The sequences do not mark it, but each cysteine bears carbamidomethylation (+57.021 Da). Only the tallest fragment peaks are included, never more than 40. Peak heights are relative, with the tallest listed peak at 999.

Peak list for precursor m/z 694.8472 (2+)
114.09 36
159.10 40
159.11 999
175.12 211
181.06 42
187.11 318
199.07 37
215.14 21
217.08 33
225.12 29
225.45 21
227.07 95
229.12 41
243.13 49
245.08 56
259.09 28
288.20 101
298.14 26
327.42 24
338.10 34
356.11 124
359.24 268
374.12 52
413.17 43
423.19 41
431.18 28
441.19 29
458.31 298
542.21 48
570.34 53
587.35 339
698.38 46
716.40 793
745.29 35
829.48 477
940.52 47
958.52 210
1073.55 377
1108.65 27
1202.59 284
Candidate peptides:
- SVEDEIEEVALR - 0.99
Formula: C58H97N15O24; Precursor mass error: -2.3 ppm; Share of listed intensity explained: 93%; Bonds covered: 10 of 11; Source protein: Lebercilin (LCA5, Q86VQ0); Neutral mass: 1387.680 Da
Explained peaks:
a2	159.11
y6	716.40
y7	829.48
y9	1073.55
y5	587.35
b2	187.11
y4	458.31
y10	1202.59
y3	359.24
y1	175.12
y8	958.52
int EDE-H2O	356.11
y2	288.20
int ED-H2O	227.07
int ED	245.08
int EDE	374.12
int EI	243.13
b5-H2O	542.21
y8-H2O	940.52
y6-H2O	698.38
b4-H2O	413.17
int VE	229.12
int ED-CO	217.08
int EI-H2O	225.12
int EE	259.09
b4	431.18
b3-H2O	298.14
int EI-CO	215.14

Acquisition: This one is from Homo sapiens. Ions fragmented via HCD.